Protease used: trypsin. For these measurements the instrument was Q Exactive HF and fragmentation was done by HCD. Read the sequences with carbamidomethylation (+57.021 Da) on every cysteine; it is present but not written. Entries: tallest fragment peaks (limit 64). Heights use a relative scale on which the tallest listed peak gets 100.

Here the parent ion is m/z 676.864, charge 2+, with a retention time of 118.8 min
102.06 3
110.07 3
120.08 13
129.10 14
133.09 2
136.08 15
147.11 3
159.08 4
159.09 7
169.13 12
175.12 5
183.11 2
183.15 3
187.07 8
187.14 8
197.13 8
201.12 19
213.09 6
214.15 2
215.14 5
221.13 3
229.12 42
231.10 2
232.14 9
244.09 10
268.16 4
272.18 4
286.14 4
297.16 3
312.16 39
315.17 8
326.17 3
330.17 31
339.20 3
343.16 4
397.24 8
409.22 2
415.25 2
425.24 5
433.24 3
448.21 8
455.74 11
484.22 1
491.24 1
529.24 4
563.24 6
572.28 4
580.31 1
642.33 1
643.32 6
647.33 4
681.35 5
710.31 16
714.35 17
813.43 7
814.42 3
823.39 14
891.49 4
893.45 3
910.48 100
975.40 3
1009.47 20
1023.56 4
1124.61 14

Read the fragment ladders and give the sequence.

The 2+ precursor ion, m/z 676.864, has neutral mass 1351.713 Da.

y series, C-terminal end first, starting from the mass of water plus a proton (19.018):
y1 175.12: +156.10 = R
y3 409.22: +234.10 = possibly A + Y, or F + S, or H + P (order not shown)
y4 572.28: +163.06 = Y
y5 643.32: +71.04 = A
y6 714.35: +71.03 = A
y7 813.43: +99.08 = V
y8 910.48: +97.05 = P
y9 1023.56: +113.08 = L/I
y10 1124.61: +101.05 = T
Delta mass, final y ion to intact peptide (MH+): 228.11 = possibly D + L/I, or E + V, or M + P (order not shown)

Starting from a proton (1.007), the b series reads from the N-terminus:
b2 229.12: +228.11 = possibly D + L/I, or E + V, or M + P (order not shown)
b3 330.17: +101.05 = T

What the steps support is [228.11 Da]TLPVAAY[234.10 Da]R; they leave the rest open. L stands for leucine or isoleucine, which have the same mass.

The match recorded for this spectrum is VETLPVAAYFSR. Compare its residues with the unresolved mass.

VE accounts for the 228.11 gap (calc. 228.111).
FS accounts for the 234.10 gap (calc. 234.100).
Total: 1351.714 Da calculated, 1351.713 Da from the precursor.

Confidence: 99%
Peak assignments: immonium E 102.06, immonium F 120.08, immonium Y 136.08, internal PV-CO 169.13, y1 175.12, internal TL-CO 187.14, internal PV 197.13, a2 201.12, internal ET-H2O 213.09, internal TL 215.14, b2 229.12, internal ET 231.10, internal PVA 268.16, b3-H2O 312.16, b3 330.17, internal PVAA 339.20, y3 409.22, b4-H2O 425.24, y8(2+) 455.74, y4 572.28, y5 643.32, y6 714.35, y7 813.43, y8-NH3 893.45, y8 910.48, y9 1023.56, y10 1124.61